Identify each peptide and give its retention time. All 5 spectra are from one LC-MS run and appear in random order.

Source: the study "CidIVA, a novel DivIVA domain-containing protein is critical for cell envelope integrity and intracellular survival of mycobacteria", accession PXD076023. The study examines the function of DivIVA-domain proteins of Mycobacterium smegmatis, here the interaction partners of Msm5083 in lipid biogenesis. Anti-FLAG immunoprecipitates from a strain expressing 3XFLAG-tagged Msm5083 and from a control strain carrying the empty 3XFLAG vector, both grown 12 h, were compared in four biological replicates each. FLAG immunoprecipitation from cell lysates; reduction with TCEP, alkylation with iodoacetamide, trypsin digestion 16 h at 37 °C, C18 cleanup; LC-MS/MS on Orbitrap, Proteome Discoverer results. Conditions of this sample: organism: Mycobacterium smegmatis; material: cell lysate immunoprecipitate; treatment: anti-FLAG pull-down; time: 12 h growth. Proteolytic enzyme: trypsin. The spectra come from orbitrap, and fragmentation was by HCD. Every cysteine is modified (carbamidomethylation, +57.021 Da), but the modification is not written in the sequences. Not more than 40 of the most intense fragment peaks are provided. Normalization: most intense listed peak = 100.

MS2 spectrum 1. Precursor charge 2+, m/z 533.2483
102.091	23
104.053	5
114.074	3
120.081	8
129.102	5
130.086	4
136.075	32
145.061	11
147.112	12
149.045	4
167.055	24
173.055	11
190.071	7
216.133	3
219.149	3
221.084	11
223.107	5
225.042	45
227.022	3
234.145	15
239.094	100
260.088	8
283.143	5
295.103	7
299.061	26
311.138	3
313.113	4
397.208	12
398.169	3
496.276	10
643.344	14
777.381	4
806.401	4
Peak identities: 147.112 is y(1) +K, 234.145 is y(2) +S, 397.208 is y(3) +Y, 496.276 is y(4) +V, 643.344 is y(5) +F, 806.401 is y(6) +Y, 173.055 is b(2) +DG, 260.088 is b(3) +S, 129.102 is y(1)-H2O, 130.086 is y(1)-NH3, 216.133 is y(2)-H2O, 145.061 is a(2), 398.169 is int. SYF, 120.081 is F immonium, 136.075 is Y immonium
Top hit: DGSYFVYSK - 99%
Recorded at 98.1 min

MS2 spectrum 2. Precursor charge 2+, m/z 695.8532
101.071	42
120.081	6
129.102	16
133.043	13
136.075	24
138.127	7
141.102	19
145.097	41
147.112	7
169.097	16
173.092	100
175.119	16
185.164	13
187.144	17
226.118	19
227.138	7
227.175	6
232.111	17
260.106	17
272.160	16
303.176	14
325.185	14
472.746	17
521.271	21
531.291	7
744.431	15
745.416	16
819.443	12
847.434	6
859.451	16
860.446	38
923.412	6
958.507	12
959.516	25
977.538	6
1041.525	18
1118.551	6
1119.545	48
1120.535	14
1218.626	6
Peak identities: 175.119 is y(1) +R, 303.176 is y(2) +Q, 531.291 is y(4) +LN[Deamidated], 745.416 is y(6) +TI, 860.446 is y(7) +D, 959.516 is y(8) +V, 1119.545 is y(9) +C, 1218.626 is y(10) +V, 173.092 is b(2) +TA, 272.160 is b(3) +V, 145.097 is a(2), 227.175 is int. IL, 232.111 is int. VC-CO, 260.106 is int. VC, 101.071 is Q immonium, 133.043 is C(cam) immonium
Top hit: TAVCVDTILN[Deamidated]QR - 90%; alternatively TAVCVDTILNQ[Deamidated]R - 10%
Recorded at 105.8 min

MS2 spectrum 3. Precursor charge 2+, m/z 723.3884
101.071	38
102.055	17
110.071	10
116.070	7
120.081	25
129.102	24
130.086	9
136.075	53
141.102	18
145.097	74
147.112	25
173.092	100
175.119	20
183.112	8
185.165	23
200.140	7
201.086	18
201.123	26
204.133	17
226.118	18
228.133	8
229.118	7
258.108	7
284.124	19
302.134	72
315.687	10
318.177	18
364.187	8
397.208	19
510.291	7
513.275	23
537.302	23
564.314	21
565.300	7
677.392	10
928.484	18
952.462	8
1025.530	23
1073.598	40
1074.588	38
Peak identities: 147.112 is y(1) +K, 204.133 is y(2) +G, 318.177 is y(3) +N, 564.314 is y(5) +FV, 677.392 is y(6) +I, 1073.598 is y(10), 537.302 is y(10)++, 173.092 is b(2) +TA, 302.134 is b(3) +E, 129.102 is y(1)-H2O, 130.086 is y(1)-NH3, 284.124 is b(3)-H2O, 145.097 is a(2), 201.086 is int. AE, 226.118 is int. APG, 397.208 is int. PGEL, 510.291 is int. PGELI, 102.055 is E immonium, 120.081 is F immonium
Top hit: TAEAPGELIFVNGK - 99%
Recorded at 107.7 min

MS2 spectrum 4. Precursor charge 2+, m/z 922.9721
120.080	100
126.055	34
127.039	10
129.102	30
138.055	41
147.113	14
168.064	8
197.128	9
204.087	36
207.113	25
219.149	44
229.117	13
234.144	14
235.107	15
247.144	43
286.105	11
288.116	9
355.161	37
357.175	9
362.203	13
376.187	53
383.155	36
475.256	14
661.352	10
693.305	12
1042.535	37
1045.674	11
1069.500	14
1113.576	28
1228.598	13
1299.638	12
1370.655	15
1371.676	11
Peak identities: 147.113 is y(1) +K, 362.203 is y(4) +SAG, 661.352 is y(7) +AQ[Deamidated]V, 1042.535 is y(11), 1113.576 is y(12) +A, 1228.598 is y(13) +D, 1299.638 is y(14) +A, 247.144 is b(2) +FV, 376.187 is b(3) +E, 475.256 is b(4) +V, 129.102 is y(1)-H2O, 219.149 is a(2), 229.117 is int. VE, 355.161 is int. ADAP, 357.175 is int. VAAD, 120.080 is F immonium
Top hit: FVEVAADAPNAVAQ[Deamidated]VSAGK - 90%; alternatively FVEVAADAPN[Deamidated]AVAQVSAGK - 5%
Recorded at 103.2 min

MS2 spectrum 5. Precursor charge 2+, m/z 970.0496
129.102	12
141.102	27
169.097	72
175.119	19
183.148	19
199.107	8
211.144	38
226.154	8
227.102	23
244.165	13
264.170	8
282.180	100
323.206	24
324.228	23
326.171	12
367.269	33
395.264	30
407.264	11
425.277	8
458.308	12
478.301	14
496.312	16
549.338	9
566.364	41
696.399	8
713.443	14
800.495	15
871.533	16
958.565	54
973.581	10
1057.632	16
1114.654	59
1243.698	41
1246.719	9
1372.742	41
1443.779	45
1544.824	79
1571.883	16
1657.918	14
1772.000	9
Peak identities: 175.119 is y(1) +R, 458.308 is y(4) +GLL, 800.495 is y(8), 871.533 is y(9) +A, 958.565 is y(10) +S, 1057.632 is y(11) +V, 1114.654 is y(12) +G, 1243.698 is y(13) +E, 1372.742 is y(14) +Q[Deamidated], 1443.779 is y(15) +A, 1544.824 is y(16) +T, 1657.918 is y(17) +I, 169.097 is b(2) +AP, 282.180 is b(3) +L, 395.264 is b(4) +I, 496.312 is b(5) +T, 264.170 is b(3)-H2O, 478.301 is b(5)-H2O, 549.338 is b(6)-H2O, 141.102 is a(2), 367.269 is a(4), 183.148 is int. PL-CO, 211.144 is int. PL, 324.228 is int. PLI, 425.277 is int. PLIT
Top hit: APLITAQ[Deamidated]EGVSASAALGLLR - 99%
Recorded at 115.3 min